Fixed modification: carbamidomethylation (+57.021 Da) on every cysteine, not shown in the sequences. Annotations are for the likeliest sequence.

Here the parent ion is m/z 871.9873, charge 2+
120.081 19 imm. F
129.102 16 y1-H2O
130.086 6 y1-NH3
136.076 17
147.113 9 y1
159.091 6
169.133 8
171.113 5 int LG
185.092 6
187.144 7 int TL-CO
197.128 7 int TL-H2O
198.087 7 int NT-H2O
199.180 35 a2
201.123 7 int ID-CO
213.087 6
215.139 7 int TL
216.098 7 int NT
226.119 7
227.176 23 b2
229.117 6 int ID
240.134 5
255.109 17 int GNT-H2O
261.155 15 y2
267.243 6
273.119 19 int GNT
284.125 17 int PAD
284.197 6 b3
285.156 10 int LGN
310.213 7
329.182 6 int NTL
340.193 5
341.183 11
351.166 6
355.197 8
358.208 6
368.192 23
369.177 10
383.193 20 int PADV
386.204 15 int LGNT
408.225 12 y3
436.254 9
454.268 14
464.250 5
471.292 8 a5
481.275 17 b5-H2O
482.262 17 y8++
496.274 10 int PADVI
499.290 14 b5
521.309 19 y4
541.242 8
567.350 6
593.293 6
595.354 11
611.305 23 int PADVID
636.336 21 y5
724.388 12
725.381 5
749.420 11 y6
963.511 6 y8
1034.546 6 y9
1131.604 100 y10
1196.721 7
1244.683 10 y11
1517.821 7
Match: ILGNTLPADVIDLFNK
Probability: 99%
Modifications: none | Calculated mass: 1741.9614 Da | Share of listed intensity explained: 71% | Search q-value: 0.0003 | Residues the ladder does not order: N4-T5, D9-V10

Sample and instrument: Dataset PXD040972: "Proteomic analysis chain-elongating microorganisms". Cell pellets lysed by bead beating in TEAB/NaDOC/B-PER, TCA precipitation, reduction, alkylation, trypsin digestion, HLB SPE; nanoLC C18 (EASY-nLC 1200) with Q Exactive Plus Orbitrap, DDA top 10, label-free quantification. Sample details: organism: Clostridium kluyveri-dominated enrichment culture; material: cell pellet; medium: mineral medium. Protease for the digest: trypsin. Fragmentation used: HCD.